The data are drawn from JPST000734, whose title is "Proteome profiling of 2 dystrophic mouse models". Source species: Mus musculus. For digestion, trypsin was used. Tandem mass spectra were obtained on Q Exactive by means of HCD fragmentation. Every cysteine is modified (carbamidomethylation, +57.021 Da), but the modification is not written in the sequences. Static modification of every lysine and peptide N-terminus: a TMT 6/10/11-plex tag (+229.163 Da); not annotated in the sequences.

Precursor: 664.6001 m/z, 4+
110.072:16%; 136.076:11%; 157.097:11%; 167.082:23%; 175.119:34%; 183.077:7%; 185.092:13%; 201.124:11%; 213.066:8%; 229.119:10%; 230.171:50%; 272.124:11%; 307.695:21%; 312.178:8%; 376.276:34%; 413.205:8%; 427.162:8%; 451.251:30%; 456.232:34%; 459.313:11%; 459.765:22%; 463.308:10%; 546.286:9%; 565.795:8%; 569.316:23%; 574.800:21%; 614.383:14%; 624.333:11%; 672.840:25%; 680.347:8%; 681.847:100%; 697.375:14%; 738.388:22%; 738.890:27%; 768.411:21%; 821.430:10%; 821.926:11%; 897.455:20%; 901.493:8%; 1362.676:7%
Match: RIDSAEW(kyn)GVDLPSVEAQLGSHR, fairly high
Elemental formula: C111[13C]4H184N33[15N]O38
Cleavages seen: 14 of 21
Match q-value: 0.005
Protein: Plectin (Plec, Q9QXS1)
Protein positions: 683-704
Organism: Mus musculus
Peak annotations: y1 = 175.119, y2 = 312.178, y4 = 456.232, y5 = 569.316, y6 = 697.375, y7 = 768.411, y8 = 897.455, b3 = 614.383, b3^2 = 307.695, b6 = 901.493, b6^2 = 451.251, b7^2 = 546.286, b8^2 = 574.800, b9^2 = 624.333, b10 = 1362.676, b10^2 = 681.847, b11^2 = 738.388, y6-NH3 = 680.347, b8-H2O^2 = 565.795, b10-H2O^2 = 672.840, b13-H2O^2 = 821.430, GV internal = 157.097, PS-H2O internal = 167.082, PS internal = 185.092, ID-CO internal = 201.124, ID internal = 229.119, GVD internal = 272.124, DLPS internal = 413.205, immonium H = 110.072, tag ion = 230.171, b11^2 isotope = 738.890, b13-H2O^2 isotope = 821.926